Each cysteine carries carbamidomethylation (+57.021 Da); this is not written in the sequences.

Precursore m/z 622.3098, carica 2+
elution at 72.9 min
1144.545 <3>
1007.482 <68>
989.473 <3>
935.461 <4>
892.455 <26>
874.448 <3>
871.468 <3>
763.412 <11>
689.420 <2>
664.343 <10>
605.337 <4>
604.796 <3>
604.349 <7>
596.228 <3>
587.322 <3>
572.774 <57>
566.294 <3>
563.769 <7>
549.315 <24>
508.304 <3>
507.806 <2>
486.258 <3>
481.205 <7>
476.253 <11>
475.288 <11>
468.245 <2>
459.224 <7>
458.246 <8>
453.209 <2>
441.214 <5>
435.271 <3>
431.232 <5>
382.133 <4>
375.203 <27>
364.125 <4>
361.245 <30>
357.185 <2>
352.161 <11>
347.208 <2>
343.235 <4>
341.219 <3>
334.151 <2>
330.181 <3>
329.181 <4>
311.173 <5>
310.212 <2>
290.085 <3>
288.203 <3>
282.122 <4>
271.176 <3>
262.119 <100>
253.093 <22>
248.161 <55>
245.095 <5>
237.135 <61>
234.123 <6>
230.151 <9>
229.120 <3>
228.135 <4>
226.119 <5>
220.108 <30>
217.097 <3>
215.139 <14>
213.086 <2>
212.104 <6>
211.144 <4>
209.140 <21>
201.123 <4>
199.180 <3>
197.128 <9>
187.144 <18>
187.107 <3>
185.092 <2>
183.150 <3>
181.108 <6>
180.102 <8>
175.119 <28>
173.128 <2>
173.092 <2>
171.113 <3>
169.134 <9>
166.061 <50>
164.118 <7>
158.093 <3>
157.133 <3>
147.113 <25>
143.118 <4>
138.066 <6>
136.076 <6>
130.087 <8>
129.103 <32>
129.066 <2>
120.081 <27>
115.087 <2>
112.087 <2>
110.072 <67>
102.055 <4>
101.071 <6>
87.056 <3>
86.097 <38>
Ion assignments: 175.12 [y(1)], 288.20 [y(2)], 435.27 [y(3)], 549.32 [y(4)], 664.34 [y(5)], 763.41 [y(6)], 892.46 [y(7)], 1007.48 [y(8)], 1144.55 [y(9)], 572.77 [y(9)++], 237.14 [b(2)], 352.16 [b(3)], 481.21 [b(4)], 158.09 [y(1)-NH3], 271.18 [y(2)-NH3], 874.45 [y(7)-H2O], 989.47 [y(8)-H2O], 563.77 [y(9)-H2O++], 334.15 [b(3)-H2O], 209.14 [a(2)], 453.21 [a(4)], 201.12 [EV-CO internal], 229.12 [EV internal], 234.12 [NF-CO internal], 253.09 [HD internal], 262.12 [NF internal], 375.20 [NFL internal], 86.10 [Imm-L/I], 87.06 [Imm-N], 102.06 [Imm-E], 110.07 [Imm-H], 112.09 [Imm-R-NH3], 120.08 [Imm-F]
Assignment: VHDEVDNFLR
Assignment confidence: 0.99
Other contenders: none found
Bonds covered: 9 of 9 | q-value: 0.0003 | Taxon: Caenorhabditis elegans | Observed mass: 1242.605 Da

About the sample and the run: Organisms in this study: Caenorhabditis elegans and Homo sapiens. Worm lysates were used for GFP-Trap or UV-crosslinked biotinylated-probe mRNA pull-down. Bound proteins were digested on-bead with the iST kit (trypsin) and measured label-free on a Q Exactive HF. Proteins were subjected to digestion with trypsin. Recorded with HCD fragmentation (instrument: Q Exactive HF).